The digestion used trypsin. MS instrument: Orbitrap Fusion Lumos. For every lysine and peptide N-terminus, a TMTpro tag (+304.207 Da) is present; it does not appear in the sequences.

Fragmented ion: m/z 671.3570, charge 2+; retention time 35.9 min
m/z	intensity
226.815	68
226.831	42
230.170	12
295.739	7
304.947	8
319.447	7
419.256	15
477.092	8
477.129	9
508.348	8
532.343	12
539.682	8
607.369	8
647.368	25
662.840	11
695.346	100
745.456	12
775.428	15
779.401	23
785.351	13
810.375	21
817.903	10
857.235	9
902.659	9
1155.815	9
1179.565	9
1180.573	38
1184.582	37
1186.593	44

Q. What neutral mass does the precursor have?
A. 1340.699 Da = 2 × (m/z − 1.00728).

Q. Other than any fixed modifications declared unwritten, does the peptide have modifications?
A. Affirmative: deamidation on N3.

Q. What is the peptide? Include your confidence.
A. NLN(+0.98)QYQTR - almost certain, 98%

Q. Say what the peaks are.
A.
695.35: y5
647.37: b3
810.38: y6
419.26: b1
775.43: b4
532.34: b2
662.84: precursor-NH3++

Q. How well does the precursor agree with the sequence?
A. Computed m/z 671.3577, giving -1.1 ppm error.

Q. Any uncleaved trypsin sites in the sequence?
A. No.

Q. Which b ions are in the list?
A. b1, b2, b3 and b4.

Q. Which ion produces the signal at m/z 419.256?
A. It is b1 at m/z 419.256: the first residue (N), charge 1+.